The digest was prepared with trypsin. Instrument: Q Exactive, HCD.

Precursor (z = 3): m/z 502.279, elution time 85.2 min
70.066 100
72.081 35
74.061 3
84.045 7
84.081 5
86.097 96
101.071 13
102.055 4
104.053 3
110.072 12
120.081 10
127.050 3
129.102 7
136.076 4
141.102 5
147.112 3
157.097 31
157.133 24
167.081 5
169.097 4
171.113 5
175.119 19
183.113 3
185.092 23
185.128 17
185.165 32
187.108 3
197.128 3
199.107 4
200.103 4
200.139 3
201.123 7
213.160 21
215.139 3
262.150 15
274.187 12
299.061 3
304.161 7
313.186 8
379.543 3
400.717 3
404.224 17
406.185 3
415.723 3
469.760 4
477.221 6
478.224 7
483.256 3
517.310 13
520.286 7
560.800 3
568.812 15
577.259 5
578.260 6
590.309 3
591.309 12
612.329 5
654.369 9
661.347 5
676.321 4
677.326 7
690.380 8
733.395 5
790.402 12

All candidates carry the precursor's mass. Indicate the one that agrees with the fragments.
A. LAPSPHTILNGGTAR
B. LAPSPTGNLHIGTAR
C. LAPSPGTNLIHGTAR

Answer: B

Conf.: 0.95
Assignments: imm. P 70.066 | imm. T 74.061 | imm. L/I 86.097 | imm. H 110.072 | AP-CO internal 141.102 | PS-CO internal 157.097 | a2 157.133 | PS-H2O internal 167.081 | AP internal 169.097 | IG internal 171.113 | y1 175.119 | PS internal 185.092 | b2 185.128 | PT internal 199.107 | y4 404.224 | y9²⁺ 469.760 | PTGNL internal 483.256 | y5 517.310 | y10²⁺ 520.286 | y11²⁺ 568.812 | y12²⁺ 612.329 | y6 654.369